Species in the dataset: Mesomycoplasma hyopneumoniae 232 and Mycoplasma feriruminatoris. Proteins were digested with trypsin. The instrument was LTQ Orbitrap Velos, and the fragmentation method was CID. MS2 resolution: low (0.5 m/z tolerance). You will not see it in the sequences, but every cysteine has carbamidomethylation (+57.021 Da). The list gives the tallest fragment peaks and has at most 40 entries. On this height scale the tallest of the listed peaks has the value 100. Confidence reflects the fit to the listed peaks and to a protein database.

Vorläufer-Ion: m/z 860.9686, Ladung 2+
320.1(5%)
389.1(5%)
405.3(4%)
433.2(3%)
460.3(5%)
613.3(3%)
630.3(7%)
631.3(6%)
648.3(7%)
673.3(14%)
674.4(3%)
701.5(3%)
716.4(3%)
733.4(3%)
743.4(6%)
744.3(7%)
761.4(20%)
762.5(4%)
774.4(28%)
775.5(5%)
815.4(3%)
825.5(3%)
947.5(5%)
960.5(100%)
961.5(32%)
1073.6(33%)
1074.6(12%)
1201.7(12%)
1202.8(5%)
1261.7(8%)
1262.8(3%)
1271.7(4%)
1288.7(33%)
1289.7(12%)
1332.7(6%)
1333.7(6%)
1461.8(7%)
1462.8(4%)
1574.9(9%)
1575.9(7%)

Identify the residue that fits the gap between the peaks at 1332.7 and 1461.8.
Difference 129.1, in line with glutamate (E) (residue mass 129.0).

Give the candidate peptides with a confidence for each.
  VGYISQIWTNVAEIK (prob. 0.99)

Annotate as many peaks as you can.
389.1 -> y3 | 460.3 -> y4 | 673.3 -> y6 | 774.4 -> y7 | 960.5 -> y8 | 1073.6 -> y9 | 1201.7 -> y10 | 1288.7 -> y11 | 701.5 -> y12^2 | 320.1 -> b3 | 433.2 -> b4 | 648.3 -> b6 | 761.4 -> b7 | 947.5 -> b8 | 1261.7 -> b11 | 1332.7 -> b12 | 1461.8 -> b13 | 1574.9 -> b14 | 1271.7 -> y11-NH3 | 630.3 -> b6-H2O | 743.4 -> b7-H2O | 744.3 -> b7-NH3 | 405.3 -> a4 | 733.4 -> a7 | 674.4 -> y6 iso1 | 762.5 -> b7 iso1 | 775.5 -> y7 iso1 | 961.5 -> y8 iso1 | 1074.6 -> y9 iso1 | 1202.8 -> y10 iso1 | 1262.8 -> b11 iso1 | 1289.7 -> y11 iso1 | 1333.7 -> b12 iso1 | 1462.8 -> b13 iso1 | 1575.9 -> b14 iso1

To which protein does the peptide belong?
F0F1 ATP synthase subunit beta (FEF30_02980, A0ABD4SXH8, Mesomycoplasma hyopneumoniae), residues 2 to 16; the same sequence is also encoded elsewhere (other genes: 1).

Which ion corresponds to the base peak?
The identity of the m/z 960.5 peak is y8: the last 8 residues (WTNVAEIK), charge 1+.